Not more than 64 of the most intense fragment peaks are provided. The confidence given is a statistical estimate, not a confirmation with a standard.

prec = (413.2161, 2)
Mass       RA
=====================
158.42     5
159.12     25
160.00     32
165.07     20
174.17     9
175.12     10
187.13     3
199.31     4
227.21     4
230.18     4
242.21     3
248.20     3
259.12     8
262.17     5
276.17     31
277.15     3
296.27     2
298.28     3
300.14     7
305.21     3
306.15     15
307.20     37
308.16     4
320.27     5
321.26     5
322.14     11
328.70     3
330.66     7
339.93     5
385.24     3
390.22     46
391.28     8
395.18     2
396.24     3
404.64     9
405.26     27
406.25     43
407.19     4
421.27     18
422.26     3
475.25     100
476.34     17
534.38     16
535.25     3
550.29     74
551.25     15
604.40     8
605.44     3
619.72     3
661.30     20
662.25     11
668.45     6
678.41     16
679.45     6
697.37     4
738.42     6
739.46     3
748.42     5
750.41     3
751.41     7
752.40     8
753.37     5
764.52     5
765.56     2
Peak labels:
| m/z | ion |
|---|---|
| 175.12 | y1 +R |
| 322.14 | y2 +F |
| 421.27 | y3 +V |
| 534.38 | y4 +L |
| 678.41 | y6 +GS |
| 159.12 | z1 +R |
| 306.15 | z2 +F |
| 165.07 | c1 +M[+15.9949] |
| 305.21 | y2-NH3 |
| 604.40 | y5-NH3 |
| 661.30 | y6-NH3 |
| 187.13 | b2-H2O |
| 405.26 | z3 or b4 |
Sequence: M[+15.9949]GSLVFR - 99%
Elemental formula: C36H60N10O10S
Intensity explained: 24%
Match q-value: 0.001
Species: Mus musculus
Precursor neutral mass: 824.418 Da
Residues whose order the peaks leave open: G2-S3

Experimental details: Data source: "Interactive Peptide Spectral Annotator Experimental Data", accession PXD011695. Organisms in this study: Saccharomyces cerevisiae and Mus musculus. Sample conditions: method: EThcD fragmentation. Enzymatic digestion was performed using trypsin. Peptides were fragmented with EThcD. Expect fragment mass errors of up to 0.5 m/z.